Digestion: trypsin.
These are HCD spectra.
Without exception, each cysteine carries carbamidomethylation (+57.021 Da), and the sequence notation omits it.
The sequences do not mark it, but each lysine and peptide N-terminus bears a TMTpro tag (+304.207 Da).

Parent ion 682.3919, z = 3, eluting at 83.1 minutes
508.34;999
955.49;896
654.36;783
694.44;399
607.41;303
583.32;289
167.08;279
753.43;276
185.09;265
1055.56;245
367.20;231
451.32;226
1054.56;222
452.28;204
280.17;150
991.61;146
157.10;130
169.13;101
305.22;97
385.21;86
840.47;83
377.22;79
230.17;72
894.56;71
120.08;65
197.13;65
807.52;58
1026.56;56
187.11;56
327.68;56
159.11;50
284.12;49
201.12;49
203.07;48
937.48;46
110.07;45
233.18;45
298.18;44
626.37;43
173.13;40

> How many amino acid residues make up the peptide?
14 residues.

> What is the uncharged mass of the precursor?
Evaluating 3 × (m/z − 1.00728) gives 2044.154 Da.

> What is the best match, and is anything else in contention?
FMAVSDVPSLSVGK 0.99

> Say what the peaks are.
ion	m/z
y(1) +K	451.32
y(2) +G	508.34
y(3) +V	607.41
y(4) +S	694.44
y(5) +L	807.52
y(6) +S	894.56
y(7) +P	991.61
b(1) +F	452.28
b(2) +M	583.32
b(3) +A	654.36
b(4) +V	753.43
b(5) +S	840.47
b(6) +D	955.49
b(7) +V	1054.56
b(6)-H2O	937.48
a(3)	626.37
a(7)	1026.56
int VG	157.10
int VS-CO	159.11
int PS-H2O	167.08
int VP-CO	169.13
int SL-CO	173.13
int PS	185.09
int VS	187.11
int VP	197.13
int SL	201.12
int SD	203.07
int PSL-H2O	280.17
int PSL	298.18
int PSLS	385.21
imm. F	120.08
tag ion	305.22
b(7) M+1	1055.56